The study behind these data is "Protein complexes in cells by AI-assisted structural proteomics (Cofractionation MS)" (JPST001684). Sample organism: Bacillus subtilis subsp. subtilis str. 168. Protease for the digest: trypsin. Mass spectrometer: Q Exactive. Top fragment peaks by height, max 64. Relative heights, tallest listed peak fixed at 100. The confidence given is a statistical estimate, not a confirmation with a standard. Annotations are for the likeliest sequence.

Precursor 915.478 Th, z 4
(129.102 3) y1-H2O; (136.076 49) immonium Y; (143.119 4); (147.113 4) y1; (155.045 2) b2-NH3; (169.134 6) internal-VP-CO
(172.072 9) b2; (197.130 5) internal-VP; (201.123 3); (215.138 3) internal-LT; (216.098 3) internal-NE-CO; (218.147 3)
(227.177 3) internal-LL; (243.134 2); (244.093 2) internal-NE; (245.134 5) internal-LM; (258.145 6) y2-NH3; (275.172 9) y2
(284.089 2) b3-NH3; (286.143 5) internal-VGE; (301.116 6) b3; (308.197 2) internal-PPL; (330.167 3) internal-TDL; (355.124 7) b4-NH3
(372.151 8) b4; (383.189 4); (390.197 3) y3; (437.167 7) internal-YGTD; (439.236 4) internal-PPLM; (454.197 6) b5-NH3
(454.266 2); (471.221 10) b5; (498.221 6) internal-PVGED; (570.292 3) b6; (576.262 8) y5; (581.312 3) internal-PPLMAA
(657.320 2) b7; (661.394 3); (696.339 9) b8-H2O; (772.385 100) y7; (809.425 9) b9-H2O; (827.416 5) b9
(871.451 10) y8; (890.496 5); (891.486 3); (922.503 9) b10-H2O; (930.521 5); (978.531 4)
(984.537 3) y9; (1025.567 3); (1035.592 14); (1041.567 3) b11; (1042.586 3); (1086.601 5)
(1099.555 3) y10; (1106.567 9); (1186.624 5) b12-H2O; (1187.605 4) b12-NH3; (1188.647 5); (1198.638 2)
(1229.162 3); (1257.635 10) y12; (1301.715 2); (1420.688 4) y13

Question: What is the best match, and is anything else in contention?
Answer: GNEAVVSGLLTYPPLMAADILLYGTDLVPVGEDQK, probability 99%

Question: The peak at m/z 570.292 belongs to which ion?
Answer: m/z 570.292 represents b6, namely the first 6 residues (GNEAVV), charge 1+.

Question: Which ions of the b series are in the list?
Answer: b2, b3, b4, b5, b6, b7, b9 and b11.